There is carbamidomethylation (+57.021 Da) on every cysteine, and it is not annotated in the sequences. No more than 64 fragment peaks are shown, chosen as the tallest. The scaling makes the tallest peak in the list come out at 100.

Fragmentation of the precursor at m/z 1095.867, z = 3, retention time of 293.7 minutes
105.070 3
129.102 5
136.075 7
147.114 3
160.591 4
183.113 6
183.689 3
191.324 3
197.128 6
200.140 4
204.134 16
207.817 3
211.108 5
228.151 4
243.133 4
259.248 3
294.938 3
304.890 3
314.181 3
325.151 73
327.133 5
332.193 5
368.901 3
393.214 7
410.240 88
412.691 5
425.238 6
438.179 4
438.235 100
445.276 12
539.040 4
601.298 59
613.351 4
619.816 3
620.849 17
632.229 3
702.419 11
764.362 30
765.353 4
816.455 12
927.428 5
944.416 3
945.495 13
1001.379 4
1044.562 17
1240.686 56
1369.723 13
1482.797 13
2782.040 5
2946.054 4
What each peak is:
129.10 y1-H2O
136.08 Imm-Y
147.11 y1
183.11 a2
197.13 internal PV
204.13 y2
211.11 b2
243.13 internal LE
314.18 y3-H2O
325.15 b3
327.13 internal YY
332.19 y3
410.24 a4
425.24 internal EPVV
438.24 b4
445.28 y4
601.30 b5
620.85 y12++
702.42 y7
764.36 b6
816.46 y8
927.43 b7
945.50 y9
1044.56 y10
1240.69 y12
1369.72 y13
1482.80 y14
Peptide: [Gln->pyro-Glu]-QVNIYYYLEDDSMSVIEPVVENSGILQGK (confidence 99%)
Calculated mass: 3284.5799 Da; Intensity explained: 87%; Bonds covered: 17 of 28; Protein: EF-hand domain-containing protein 1 (EFHC1, Q5JVL4); Organism: Homo sapiens; Measured neutral mass: 3284.579 Da; Order not shown by the fragments: Q1-V2, L8-V15, P18-V19, S23-I25

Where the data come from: The sample derives from Homo sapiens. The sample: material: ejaculated spermatozoa. The digesting enzyme was trypsin. Fragmentation mode: HCD.